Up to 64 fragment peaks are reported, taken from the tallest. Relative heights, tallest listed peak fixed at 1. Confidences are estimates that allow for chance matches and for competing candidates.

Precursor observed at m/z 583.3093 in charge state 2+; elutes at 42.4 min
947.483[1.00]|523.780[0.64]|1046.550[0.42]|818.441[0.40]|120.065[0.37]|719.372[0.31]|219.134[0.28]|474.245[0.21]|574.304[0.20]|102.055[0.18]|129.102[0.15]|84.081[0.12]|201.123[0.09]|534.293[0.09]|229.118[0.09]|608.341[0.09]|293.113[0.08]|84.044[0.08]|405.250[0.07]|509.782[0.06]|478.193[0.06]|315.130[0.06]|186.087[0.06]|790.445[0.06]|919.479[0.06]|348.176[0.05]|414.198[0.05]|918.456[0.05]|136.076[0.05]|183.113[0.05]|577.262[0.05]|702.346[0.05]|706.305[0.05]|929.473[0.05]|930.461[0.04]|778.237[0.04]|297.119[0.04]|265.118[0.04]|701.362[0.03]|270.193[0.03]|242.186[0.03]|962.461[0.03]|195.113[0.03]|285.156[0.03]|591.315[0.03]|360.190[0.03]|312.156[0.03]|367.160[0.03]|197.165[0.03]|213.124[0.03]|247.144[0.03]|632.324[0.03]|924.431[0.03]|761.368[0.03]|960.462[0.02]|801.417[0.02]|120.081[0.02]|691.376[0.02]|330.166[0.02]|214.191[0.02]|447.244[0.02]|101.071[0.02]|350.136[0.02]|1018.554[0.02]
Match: KIYEGQVEVT
Match confidence: secure, 99%
Also possible: n/a
Modified residues: none
Formula: C52H84N12O18
Precursor mass error: +1.2 ppm
Intensity explained: 87%
Residues whose order the peaks leave open: K1-I2
Ions assigned:
y1+: 120.065
y2+: 219.134
y3+: 348.176
y4+: 447.244
y6+: 632.324
y7+: 761.368
y8+: 924.431
b2+: 242.186
b3+: 405.250
b4+: 534.293
b5+: 591.315
b6+: 719.372
b6++: 360.190
b7+: 818.441
b8+: 947.483
b8++: 474.245
b9+: 1046.550
b9++: 523.780
y1-H2O+: 102.055
y2-H2O+: 201.123
y3-H2O+: 330.166
b6-H2O+: 701.362
b6-NH3+: 702.346
b7-NH3+: 801.417
b8-H2O+: 929.473
b8-NH3+: 930.461
a2+: 214.191
a6+: 691.376
a7+: 790.445
a9+: 1018.554
precursor-H2O++: 574.304
int GQ: 186.087
int VE: 229.118
int YE-CO: 265.118
int GQV: 285.156
int YE: 293.113
int EGQ-H2O: 297.119
int EGQ: 315.130
int YEG: 350.136
int EGQV: 414.198
int YEGQ: 478.193
E-H2O immonium: 84.044
K-NH3 immonium: 84.081
Q immonium: 101.071
Y immonium: 136.076

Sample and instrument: The specimen is from Homo sapiens. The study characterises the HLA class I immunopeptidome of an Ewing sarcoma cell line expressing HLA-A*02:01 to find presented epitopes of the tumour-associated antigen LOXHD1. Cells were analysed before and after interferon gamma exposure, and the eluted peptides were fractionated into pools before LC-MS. The spectra come from peptides that were not subjected to protease digestion. Fragmentation was carried out by HCD, with Orbitrap Fusion as the instrument.